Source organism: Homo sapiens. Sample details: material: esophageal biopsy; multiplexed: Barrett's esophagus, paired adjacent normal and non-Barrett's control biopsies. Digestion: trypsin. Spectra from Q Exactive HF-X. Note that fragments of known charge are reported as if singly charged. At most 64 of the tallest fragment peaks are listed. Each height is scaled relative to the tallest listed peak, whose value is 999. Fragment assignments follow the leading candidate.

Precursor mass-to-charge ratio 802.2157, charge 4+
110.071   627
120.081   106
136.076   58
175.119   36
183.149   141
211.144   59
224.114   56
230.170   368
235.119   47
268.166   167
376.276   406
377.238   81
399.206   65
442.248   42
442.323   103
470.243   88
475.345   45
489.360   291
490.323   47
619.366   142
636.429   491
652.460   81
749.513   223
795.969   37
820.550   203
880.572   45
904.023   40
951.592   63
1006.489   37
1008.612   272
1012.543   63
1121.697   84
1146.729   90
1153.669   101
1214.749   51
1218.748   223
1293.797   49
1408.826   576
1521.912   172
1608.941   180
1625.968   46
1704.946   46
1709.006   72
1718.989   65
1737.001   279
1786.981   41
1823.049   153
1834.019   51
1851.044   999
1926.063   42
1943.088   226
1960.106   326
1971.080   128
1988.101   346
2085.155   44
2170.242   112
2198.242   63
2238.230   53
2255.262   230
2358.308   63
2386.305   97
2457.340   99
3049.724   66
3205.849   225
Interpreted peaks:
imm(H): 110.071
imm(F): 120.081
internal PL-CO: 183.149
internal PL: 211.144
tag ion: 230.170
internal HP: 235.119
internal PLG: 268.166
y1: 376.276
b1: 377.238
internal PLGM: 399.206
internal PLGMA: 470.243
y2: 489.360
b2: 490.323
b3: 619.366
y3: 636.429
y4: 749.513
b10-H2O²⁺: 795.969
y5: 820.550
y6: 951.592
y7: 1008.612
y8: 1121.697
b6: 1146.729
y9: 1218.748
b7: 1293.797
b8: 1408.826
b9: 1521.912
b10: 1608.941
a11: 1709.006
b11-H2O: 1718.989
b11: 1737.001
a12: 1823.049
b12-NH3: 1834.019
b12: 1851.044
a13: 1960.106
b13-NH3: 1971.080
b13: 1988.101
b14: 2085.155
a15: 2170.242
b15: 2198.242
b16-NH3: 2238.230
b16: 2255.262
a17: 2358.308
b17: 2386.305
b18: 2457.340
parent: 3205.849
Putative IDs:
* [TMT6plex]-FLEIGK[TMT6plex]FDLSQNHPLGMAIFLK[TMT6plex] | firm
Modified residues: a TMT 6/10/11-plex tag on the N-terminus, a TMT 6/10/11-plex tag on K6 and a TMT 6/10/11-plex tag on K22 | Theoretical neutral mass: 3204.8342 Da | Mass error: -0.2 ppm | Protein's organism: Homo sapiens | Order taken from the database: I4-K6